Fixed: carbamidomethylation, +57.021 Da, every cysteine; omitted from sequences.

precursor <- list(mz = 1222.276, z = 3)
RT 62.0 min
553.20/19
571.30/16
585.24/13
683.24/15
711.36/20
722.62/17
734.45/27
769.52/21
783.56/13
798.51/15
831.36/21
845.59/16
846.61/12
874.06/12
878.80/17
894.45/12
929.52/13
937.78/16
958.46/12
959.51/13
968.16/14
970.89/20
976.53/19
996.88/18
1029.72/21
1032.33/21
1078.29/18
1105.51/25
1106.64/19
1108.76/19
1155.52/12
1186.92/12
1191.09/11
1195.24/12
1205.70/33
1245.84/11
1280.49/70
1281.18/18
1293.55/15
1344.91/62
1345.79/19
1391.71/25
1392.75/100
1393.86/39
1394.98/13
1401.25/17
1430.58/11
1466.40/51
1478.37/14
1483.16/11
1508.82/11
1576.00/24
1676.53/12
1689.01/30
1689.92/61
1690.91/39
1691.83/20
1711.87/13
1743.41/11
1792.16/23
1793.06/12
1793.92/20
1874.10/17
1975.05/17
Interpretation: LAEVTGYEIEPADDLIESSSDN(+0.98)GAYITVHSAIKR
Estimated probability: 0.55
Lower-ranked matches: LAEVTGYEIEPADDLIESSSDNGAYITVHSAIKR picked at isotope +1 (confidence 0.20)
A deamidated peptide is hard to tell from a heavier isotope of the unmodified one.
Precursor neutral mass: 3663.806 Da
Peak assignments (best match): 1392.75 y26-H2O^2+; 1280.49 y24^2+; 1344.91 y25^2+; 1466.40 y27^2+; 734.45 b7; 1105.51 b10; 1032.33 y28^3+; 711.36 y6; 1106.64 b10 M+1; 553.20 b6-H2O or b10^2+; 976.53 b9; 571.30 b6; 1711.87 b16-H2O; 958.46 b9-H2O; 1676.53 y31^2+; 1195.24 b23-H2O^2+; 894.45 y8-NH3; 1430.58 y13

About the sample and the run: The sample was prepared from Cutibacterium granulosum DSM 20700. Peptides were produced with trypsin as the protease. The instrument was Orbitrap Fusion Lumos, and the fragmentation method was CID. Fragment m/z values are accurate only to about 0.5.